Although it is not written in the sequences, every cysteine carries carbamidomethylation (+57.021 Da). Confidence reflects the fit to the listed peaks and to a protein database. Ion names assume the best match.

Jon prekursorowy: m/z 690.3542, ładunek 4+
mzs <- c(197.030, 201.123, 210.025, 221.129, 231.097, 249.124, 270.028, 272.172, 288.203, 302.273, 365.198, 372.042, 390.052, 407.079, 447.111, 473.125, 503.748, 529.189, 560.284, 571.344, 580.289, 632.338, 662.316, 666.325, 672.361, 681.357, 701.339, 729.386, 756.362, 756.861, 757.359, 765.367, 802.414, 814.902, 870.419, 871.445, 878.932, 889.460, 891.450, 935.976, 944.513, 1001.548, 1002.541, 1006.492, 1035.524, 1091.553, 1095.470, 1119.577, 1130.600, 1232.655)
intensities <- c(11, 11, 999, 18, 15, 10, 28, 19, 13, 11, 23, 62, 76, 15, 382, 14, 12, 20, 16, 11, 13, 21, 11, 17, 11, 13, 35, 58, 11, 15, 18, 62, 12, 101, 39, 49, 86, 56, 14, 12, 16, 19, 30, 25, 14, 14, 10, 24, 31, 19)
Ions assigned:
- 632.338: y5
- 729.386: y6
- 365.198: y6 2+
- 701.339: y12 2+
- 765.367: y13 2+
- 814.902: y14 2+
- 878.932: y15 2+
- 571.344: b5
- 889.460: b9
- 1002.541: b10
- 1130.600: b11
- 756.362: y13-H2O 2+
- 756.861: y13-NH3 2+
- 870.419: y15-NH3 2+
- 871.445: b9-H2O
- 757.359: y13-NH3 2+ isotope
Shortlist:
#1 KISLESGSSIQVQGRDEQSPSQLER, probability 0.90
Chemical formula: C113H192N36O44
Mass error: -0.6 ppm
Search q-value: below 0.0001
Taxon: Ectocarpus siliculosus

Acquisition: The origin of the sample is Ectocarpus siliculosus. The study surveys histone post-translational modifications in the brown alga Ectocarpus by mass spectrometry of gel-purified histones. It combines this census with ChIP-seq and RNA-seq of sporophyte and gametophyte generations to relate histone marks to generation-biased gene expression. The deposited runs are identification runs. Histones acid-extracted from isolated nuclei, TCA-precipitated, separated on 14% SDS-PAGE; bands excised and digested with trypsin/LysC (or chymotrypsin, ArgC, elastase); nanoLC-MS/MS on Q Exactive HF-X or TripleTOF 6600, Mascot search. Sample conditions: strain: Ec32; material: histones from isolated nuclei; extract: acid-extracted histones, SDS-PAGE gel band, protease digest. The digestion used trypsin. Run on Q Exactive HF-X, fragmented with HCD.